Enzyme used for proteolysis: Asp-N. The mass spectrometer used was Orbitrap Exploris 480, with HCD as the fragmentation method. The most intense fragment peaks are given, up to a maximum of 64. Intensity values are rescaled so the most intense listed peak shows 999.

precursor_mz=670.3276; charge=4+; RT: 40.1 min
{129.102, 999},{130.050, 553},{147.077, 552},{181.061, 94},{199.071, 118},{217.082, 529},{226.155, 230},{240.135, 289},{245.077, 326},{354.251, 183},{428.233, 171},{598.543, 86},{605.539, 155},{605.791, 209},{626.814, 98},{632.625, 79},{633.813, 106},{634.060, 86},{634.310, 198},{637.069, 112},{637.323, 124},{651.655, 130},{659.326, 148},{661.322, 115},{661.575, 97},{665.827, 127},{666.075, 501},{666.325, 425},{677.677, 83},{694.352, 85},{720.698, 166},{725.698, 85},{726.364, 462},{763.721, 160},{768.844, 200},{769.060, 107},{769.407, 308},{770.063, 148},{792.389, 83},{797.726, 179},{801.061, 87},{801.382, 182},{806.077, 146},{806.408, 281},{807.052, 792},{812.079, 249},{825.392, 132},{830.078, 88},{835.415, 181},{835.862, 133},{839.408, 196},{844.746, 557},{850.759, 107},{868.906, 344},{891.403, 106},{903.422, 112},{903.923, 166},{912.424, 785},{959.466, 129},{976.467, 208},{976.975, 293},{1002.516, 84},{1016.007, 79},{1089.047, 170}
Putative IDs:
1. DEEKPKKSSLC[+57.0215]RTVEGC[+57.0215]REELQ, very high
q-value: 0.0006
Peptide ends: one end was not made by the enzyme
Annotated peaks:
  130.050 y1-NH3
  147.077 y1
  217.082 a2
  226.155 int KP
  245.077 b2
  354.251 int KPK
  428.233 b7(2+)
  665.827 prec-H2O(4+)
  666.075 prec-NH3(4+)
  666.325 prec-NH3(4+) isotope
  726.364 y18(3+)
  768.844 y12(2+)
  769.060 y19(3+)
  807.052 b20(3+)
  812.079 y20(3+)
  825.392 y13(2+)
  844.746 b21(3+)
  868.906 y14(2+)
  891.403 y7
  903.422 y15-H2O(2+)
  903.923 y15-H2O(2+) isotope
  912.424 y15(2+)
  976.467 y16(2+)
  976.975 y16(2+) isotope
  1089.047 y18(2+)